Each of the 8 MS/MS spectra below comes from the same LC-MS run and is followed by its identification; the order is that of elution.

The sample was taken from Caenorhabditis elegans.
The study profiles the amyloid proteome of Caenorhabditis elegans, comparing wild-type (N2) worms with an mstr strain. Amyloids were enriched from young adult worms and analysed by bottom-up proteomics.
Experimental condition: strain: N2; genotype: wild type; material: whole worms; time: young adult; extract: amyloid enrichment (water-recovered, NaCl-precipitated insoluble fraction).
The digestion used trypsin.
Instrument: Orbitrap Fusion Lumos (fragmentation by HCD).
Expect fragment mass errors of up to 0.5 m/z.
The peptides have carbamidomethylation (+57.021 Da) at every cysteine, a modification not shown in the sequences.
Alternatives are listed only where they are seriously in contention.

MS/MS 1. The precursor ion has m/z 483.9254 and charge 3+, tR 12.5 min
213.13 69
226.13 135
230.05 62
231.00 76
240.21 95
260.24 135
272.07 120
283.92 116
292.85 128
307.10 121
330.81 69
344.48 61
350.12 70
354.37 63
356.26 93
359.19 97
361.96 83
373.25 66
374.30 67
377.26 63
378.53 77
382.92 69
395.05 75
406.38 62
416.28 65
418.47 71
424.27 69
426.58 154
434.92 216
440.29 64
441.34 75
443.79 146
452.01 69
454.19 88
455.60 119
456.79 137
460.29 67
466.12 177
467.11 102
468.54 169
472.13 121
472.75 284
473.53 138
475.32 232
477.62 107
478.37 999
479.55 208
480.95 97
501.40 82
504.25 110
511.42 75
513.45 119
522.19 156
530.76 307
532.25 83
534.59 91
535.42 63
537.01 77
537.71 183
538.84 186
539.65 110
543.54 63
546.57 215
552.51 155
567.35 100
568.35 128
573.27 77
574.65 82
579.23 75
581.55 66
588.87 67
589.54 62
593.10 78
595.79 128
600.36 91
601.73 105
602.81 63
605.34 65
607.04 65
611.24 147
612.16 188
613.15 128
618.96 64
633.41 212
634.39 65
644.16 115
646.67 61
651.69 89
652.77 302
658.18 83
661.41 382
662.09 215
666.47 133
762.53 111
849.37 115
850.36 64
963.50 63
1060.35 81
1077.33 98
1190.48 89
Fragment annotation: 260.24 y2+, 373.25 y3+, 504.25 y4+, 633.41 y5+, 762.53 y6+, 849.37 y7+, 963.50 y8+, 546.57 y9++, 611.24 y10++, 661.41 y11++, 230.05 b2+, 359.19 b3+, 1077.33 b9+, 1190.48 b10+, 595.79 b10++, 652.77 b11++, 356.26 y3-NH3+, 213.13 b2-NH3+, 478.37 precursor-H2O+++, 634.39 y5+ isotope, 850.36 y7+ isotope
Top hit: KTEKNSEEMIIK
Estimated confidence: confident, 99%
Modified residues: none
Formula: C61H108N16O22S
Precursor error: -0.1 ppm

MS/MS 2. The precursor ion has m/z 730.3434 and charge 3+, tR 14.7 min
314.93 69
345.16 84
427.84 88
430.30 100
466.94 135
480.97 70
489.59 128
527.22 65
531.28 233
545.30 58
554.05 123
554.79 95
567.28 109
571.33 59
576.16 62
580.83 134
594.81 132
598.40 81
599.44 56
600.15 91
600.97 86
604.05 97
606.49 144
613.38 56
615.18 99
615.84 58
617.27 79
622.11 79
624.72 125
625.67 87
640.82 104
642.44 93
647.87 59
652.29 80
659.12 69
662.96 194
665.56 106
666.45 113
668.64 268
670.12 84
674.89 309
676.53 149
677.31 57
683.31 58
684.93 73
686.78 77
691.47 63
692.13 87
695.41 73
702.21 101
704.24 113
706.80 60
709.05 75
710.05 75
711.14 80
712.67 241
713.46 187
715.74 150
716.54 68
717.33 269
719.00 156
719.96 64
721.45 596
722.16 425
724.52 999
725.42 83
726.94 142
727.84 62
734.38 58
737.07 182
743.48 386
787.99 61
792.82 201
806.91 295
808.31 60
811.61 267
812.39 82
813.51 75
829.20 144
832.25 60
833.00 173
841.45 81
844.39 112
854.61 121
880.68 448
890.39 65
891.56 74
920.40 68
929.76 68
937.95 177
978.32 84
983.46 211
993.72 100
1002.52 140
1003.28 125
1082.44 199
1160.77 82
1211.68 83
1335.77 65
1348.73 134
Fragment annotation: 345.16 y3+, 531.28 y4+, 717.33 y5+, 854.61 y6+, 427.84 y6++, 983.46 y7+, 1082.44 y8+, 1211.68 y9+, 606.49 y9++, 1348.73 y10+, 674.89 y10++, 743.48 y11++, 880.68 y13++, 937.95 y14++, 1002.52 y15++, 430.30 b4+, 567.28 b5+, 704.24 b6+, 841.45 b7+, 978.32 b8+, 489.59 b8++, 604.05 b10++, 737.07 b12++, 668.64 b11++ or y15+++, 724.52 precursor-H2O+++
Top hit: GKEDHHHHEVEHWWGIR
Estimated confidence: confident, 99%
Modified residues: none
Formula: C98H133N33O26
Precursor error: -0.7 ppm

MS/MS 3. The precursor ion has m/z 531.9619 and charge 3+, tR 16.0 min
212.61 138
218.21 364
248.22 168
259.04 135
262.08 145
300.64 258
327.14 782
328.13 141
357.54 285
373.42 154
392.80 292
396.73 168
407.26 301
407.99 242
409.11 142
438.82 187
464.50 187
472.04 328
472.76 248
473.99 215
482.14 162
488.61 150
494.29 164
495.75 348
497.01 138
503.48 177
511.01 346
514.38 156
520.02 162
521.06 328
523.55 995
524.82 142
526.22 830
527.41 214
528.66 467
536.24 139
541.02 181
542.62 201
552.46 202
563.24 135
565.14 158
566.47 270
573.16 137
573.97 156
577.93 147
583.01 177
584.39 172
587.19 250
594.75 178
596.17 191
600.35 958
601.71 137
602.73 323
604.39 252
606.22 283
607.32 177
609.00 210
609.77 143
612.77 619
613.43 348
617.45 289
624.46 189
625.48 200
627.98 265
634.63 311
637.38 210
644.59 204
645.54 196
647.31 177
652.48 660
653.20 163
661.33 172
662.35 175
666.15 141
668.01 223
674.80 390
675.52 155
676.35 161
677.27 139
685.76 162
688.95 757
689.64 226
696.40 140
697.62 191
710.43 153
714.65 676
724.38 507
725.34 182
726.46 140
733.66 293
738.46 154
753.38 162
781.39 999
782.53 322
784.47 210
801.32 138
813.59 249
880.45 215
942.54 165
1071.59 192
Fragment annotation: 218.21 y2+, 503.48 y4+, 600.35 y5+, 714.65 y6+, 813.59 y7+, 407.26 y7++, 942.54 y8+, 472.04 y8++, 1071.59 y9+, 536.24 y9++, 634.63 y11++, 523.55 b5+, 652.48 b6+, 781.39 b7+, 880.45 b8+, 688.95 b12++, 724.38 b13++, 327.14 b3+ or b6++, 624.46 b11++ or a6+, 526.22 precursor-H2O+++, 782.53 b7+ isotope
Top hit: RGIPVEEVNPREAK
Estimated confidence: confident, 99%
Modified residues: none
Formula: C68H116N22O22
Precursor error: +0.3 ppm

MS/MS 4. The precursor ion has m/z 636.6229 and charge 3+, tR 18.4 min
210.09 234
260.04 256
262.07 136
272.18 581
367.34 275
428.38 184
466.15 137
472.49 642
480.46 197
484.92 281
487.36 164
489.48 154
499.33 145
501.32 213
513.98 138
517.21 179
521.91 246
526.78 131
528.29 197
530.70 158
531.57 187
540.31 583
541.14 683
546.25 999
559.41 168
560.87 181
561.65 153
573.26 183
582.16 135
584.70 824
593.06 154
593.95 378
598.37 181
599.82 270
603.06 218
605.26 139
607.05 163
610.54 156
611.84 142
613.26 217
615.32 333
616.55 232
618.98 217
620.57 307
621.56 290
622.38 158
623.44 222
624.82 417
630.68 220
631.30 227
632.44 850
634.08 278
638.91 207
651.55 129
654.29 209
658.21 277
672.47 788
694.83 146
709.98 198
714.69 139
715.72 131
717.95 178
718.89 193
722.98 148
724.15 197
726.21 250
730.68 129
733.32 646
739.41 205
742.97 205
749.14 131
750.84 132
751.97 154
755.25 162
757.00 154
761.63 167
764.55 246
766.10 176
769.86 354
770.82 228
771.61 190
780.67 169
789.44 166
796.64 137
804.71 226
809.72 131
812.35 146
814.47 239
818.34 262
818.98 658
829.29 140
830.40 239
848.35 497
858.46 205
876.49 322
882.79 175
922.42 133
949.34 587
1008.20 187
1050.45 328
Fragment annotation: 272.18 y2+, 632.44 y5+, 733.32 y6+, 848.35 y7+, 949.34 y8+, 1050.45 y9+, 618.98 y10++, 789.44 y13++, 260.04 b3+, 573.26 b6+, 672.47 b7+, 858.46 b8+, 480.46 b9++, 638.91 b12++, 718.89 b13++, 818.98 b15++, 654.29 b7-H2O+
Top hit: SGDANKVWTTDTCAEPR
Estimated confidence: confident, 99%
Modified residues: only the fixed ones
Formula: C78H122N24O30S
Precursor error: -0.6 ppm

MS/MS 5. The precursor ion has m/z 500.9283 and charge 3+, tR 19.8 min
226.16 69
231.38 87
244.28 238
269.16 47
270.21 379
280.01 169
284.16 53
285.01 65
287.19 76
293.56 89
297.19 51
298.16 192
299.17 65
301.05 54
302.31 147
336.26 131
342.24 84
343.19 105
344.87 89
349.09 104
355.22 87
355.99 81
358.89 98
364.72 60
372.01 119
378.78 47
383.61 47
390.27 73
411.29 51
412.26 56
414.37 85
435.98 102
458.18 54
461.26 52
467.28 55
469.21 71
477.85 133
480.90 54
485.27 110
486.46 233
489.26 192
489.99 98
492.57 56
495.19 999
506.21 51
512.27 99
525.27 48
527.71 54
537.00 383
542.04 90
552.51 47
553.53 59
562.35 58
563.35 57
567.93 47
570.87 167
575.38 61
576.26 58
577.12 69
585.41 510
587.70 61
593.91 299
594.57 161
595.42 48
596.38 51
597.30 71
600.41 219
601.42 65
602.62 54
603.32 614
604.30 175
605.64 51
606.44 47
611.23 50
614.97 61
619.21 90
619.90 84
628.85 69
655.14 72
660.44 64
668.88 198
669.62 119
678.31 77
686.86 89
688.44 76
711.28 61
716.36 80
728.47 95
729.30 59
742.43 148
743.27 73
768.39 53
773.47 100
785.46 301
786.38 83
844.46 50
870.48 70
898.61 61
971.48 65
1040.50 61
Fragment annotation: 343.19 y3+, 742.43 y6+, 372.01 y6++, 870.48 y7+, 435.98 y7++, 971.48 y8+, 486.46 y8++, 537.00 y9++, 593.91 y10++, 686.86 y11++, 298.16 b2-NH3+, 570.87 b9-H2O++, 668.88 b11-H2O++, 287.19 a2+, 603.32 a5+, 512.27 b4-H2O+ or y4-NH3+, 495.19 precursor-H2O+++, 743.27 y6+ isotope
Top hit: QWNTTQGRWPVK
Estimated confidence: confident, 99%
Modified residues: none
Formula: C68H101N21O18
Precursor error: -0.2 ppm

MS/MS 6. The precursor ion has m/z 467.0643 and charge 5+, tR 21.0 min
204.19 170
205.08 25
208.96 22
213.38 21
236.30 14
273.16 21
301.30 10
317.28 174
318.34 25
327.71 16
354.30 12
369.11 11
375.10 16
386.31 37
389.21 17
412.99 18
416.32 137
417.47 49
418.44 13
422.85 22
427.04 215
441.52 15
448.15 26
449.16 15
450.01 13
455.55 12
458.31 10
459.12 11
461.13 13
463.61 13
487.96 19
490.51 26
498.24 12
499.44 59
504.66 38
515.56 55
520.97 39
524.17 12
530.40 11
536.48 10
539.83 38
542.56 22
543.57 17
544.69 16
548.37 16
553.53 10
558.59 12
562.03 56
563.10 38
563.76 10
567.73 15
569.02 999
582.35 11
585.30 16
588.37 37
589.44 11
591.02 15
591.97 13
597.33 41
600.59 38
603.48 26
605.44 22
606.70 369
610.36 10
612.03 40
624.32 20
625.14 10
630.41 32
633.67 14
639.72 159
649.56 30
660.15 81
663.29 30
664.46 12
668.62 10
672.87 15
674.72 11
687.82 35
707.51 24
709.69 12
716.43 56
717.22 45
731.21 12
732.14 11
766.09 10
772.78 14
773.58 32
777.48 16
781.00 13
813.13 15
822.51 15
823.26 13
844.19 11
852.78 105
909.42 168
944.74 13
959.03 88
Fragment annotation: 204.19 y2+, 317.28 y3+, 416.32 y4+, 605.44 y11++, 273.16 b3+, 386.31 b4+, 499.44 b5+, 707.51 b7+, 562.03 b10++, 852.78 b15++, 569.02 b15+++, 909.42 b16++, 606.70 b16+++, 639.72 b17+++, 427.04 b8-H2O++, 660.15 b12-NH3++, 417.47 y4+ isotope
Top hit: SGKLLAHYHDNVRPDIVVLGK
Estimated confidence: confident, 99%
Modified residues: none
Formula: C105H171N31O29
Precursor error: -0.3 ppm

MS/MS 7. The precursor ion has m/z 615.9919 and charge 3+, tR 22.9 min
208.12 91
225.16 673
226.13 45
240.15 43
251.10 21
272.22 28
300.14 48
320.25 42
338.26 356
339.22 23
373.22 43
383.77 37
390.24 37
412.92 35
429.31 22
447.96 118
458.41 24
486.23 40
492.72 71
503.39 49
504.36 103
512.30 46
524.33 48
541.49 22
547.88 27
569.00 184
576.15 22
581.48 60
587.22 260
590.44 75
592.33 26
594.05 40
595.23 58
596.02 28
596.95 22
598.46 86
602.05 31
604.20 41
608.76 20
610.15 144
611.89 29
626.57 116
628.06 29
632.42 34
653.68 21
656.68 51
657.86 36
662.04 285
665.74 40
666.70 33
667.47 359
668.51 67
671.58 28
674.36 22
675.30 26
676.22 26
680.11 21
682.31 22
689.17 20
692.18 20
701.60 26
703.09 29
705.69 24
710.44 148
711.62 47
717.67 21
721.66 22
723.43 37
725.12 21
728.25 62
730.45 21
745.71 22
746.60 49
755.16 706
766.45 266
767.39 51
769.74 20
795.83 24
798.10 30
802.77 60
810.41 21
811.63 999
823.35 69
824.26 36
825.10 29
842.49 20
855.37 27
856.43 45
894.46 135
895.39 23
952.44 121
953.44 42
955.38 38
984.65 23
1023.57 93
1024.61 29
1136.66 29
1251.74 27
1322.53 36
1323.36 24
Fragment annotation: 390.24 y3+, 504.36 y4+, 667.47 y5+, 766.45 y6+, 894.46 y7+, 447.96 y7++, 1023.57 y8+, 512.30 y8++, 1136.66 y9+, 569.00 y9++, 1251.74 y10+, 626.57 y10++, 662.04 y11++, 755.16 y12++, 811.63 y13++, 587.22 y14+++, 225.16 b2+, 338.26 b3+, 524.33 b4+, 710.44 b6+, 952.44 b8+, 590.44 b10++, 208.12 b2-NH3+, 320.25 b3-H2O+, 610.15 precursor-H2O+++, 668.51 y5+ isotope, 711.62 b6+ isotope, 767.39 y6+ isotope, 895.39 y7+ isotope, 953.44 b8+ isotope, 1024.61 y8+ isotope
Top hit: SHLWADIEKVYNSKR
Estimated confidence: confident, 99%
Modified residues: none
Formula: C83H128N24O24
Precursor error: +0.3 ppm

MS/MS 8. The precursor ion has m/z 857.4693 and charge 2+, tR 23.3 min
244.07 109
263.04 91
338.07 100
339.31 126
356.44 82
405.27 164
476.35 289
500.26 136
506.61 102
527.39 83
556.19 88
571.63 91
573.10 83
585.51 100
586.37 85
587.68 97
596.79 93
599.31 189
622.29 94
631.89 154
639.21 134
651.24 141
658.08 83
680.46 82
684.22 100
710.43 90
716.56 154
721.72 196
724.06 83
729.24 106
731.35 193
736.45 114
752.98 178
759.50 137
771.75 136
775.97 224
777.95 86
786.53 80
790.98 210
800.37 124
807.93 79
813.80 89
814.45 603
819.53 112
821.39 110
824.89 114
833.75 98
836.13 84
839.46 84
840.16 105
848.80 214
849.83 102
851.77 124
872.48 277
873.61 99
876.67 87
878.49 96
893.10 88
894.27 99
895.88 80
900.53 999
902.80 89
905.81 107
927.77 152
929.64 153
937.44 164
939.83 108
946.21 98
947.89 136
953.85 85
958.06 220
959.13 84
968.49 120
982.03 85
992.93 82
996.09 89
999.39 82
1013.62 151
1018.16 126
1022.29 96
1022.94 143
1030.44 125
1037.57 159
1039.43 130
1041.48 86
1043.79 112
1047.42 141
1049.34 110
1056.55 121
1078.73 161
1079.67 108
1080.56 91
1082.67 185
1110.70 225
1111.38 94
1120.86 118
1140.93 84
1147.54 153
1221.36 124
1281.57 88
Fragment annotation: 405.27 y4+, 476.35 y5+, 814.45 y8+, 900.53 b8+, 1110.70 b10+, 599.31 b5-H2O+, 759.50 a7+, 848.80 precursor-H2O++
Top hit: LMRSEGIIPIQAGSNK
Estimated confidence: probable, 90%
Modified residues: none
Formula: C73H128N22O23S
Precursor error: -0.2 ppm